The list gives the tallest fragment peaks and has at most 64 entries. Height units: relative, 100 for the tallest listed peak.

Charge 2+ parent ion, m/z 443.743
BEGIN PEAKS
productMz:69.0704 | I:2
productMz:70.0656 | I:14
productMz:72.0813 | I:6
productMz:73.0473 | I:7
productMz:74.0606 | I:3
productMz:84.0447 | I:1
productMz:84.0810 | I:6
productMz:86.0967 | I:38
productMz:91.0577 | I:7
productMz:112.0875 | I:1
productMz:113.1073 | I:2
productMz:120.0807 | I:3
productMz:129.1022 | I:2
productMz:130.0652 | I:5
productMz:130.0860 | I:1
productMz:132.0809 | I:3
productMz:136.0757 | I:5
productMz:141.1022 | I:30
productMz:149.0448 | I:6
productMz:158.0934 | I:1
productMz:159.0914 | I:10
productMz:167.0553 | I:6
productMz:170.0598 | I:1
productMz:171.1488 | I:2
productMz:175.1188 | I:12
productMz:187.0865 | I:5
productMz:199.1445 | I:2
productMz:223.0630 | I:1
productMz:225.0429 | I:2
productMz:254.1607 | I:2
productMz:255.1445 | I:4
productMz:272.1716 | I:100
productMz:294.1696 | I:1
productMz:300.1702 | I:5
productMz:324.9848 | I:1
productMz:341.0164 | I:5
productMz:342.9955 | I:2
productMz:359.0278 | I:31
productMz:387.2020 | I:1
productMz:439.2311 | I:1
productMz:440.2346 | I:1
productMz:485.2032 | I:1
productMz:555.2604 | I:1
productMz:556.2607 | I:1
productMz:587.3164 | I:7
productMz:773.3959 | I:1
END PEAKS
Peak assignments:
175.1188: y1 +R
272.1716: y2 +P
587.3164: y5 +SID
773.3959: y6 +W
300.1702: b2 +IW
387.2020: b3 +S
158.0934: y1-NH3
254.1607: y2-H2O
255.1445: y2-NH3
70.0656: imm P
86.0967: imm L/I
112.0875: imm R-NH3
159.0914: imm W
Call: IWSIDPR
Confidence in the match: secure, 99%
Other candidates: none in contention
PTMs: none | Calculated monoisotopic mass: 885.4709 Da

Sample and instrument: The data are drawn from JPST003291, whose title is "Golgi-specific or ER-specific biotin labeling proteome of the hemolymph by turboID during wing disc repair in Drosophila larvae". Organism of origin: Drosophila melanogaster. Sample details: material: larval hemolymph; genotype: fat body Mgat2-V5-TurboID (Golgi-targeted); treatment: wing disc ablation. The protease here was trypsin. Instrument = Q Exactive; fragmentation = HCD.